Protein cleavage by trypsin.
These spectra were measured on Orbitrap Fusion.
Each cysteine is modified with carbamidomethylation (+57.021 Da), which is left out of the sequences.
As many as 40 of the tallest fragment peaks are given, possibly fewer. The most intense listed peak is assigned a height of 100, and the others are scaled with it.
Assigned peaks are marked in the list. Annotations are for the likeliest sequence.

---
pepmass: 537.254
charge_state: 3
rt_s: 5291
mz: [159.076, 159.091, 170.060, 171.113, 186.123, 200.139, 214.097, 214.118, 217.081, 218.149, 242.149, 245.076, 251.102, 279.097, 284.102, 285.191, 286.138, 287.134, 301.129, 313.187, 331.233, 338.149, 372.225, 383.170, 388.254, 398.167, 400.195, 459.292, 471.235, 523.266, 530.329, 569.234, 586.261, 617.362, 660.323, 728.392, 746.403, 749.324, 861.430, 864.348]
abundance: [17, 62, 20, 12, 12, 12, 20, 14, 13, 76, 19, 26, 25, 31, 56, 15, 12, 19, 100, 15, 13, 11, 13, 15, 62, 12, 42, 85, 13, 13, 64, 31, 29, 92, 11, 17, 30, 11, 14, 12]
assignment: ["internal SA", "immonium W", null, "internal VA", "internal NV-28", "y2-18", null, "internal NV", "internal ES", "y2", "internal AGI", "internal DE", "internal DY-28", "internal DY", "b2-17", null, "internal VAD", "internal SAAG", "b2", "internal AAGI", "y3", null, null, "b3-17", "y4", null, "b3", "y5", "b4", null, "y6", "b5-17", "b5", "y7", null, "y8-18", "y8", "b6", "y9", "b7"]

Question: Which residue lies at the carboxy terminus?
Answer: It is lysine (K).

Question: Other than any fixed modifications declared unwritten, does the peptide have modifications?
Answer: Modifications to report: none.

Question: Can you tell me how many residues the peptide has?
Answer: A total of 15 residues.

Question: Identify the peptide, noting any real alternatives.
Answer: WNVADYDESAAGIAK (high, 99%)

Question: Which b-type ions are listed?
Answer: b2, b3, b4, b5, b6 and b7.

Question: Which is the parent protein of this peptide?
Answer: Acetoacetyl-CoA reductase (phbB, Q5LXA9, Ruegeria pomeroyi), residues 54 to 68.

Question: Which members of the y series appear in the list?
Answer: y2, y3, y4, y5, y6, y7, y8 and y9.